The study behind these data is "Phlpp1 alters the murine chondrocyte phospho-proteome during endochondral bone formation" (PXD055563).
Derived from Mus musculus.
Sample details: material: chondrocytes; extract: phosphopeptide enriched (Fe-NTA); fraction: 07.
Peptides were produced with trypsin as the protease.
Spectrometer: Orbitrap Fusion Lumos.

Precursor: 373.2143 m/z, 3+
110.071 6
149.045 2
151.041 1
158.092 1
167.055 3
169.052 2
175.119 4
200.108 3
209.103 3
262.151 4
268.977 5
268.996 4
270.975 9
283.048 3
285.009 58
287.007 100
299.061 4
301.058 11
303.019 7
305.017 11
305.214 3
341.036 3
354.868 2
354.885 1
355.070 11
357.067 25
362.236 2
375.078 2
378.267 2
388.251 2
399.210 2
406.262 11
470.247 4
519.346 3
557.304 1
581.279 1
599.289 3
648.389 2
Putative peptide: (+304.21)-TIEAHSR
Confidence in the match: high
PTMs: a TMTpro tag on the N-terminus | Elemental formula: C41[13C]7H81N13[15N]2O15 | Monoisotopic mass: 1116.6212 Da | Explained intensity: 16% | Bonds covered: 6 of 6 | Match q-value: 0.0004 | Species: Mus musculus | Neutral mass: 1116.621 Da
Identified fragments:
- Imm-H, 110.07
- y1-NH3, 158.09
- y1, 175.12
- y3^2, 200.11
- y2, 262.15
- tag ion, 305.21
- a1, 378.27
- y3, 399.21
- b1, 406.26
- y4, 470.25
- b2, 519.35
- y5-H2O, 581.28
- y5, 599.29
- b3, 648.39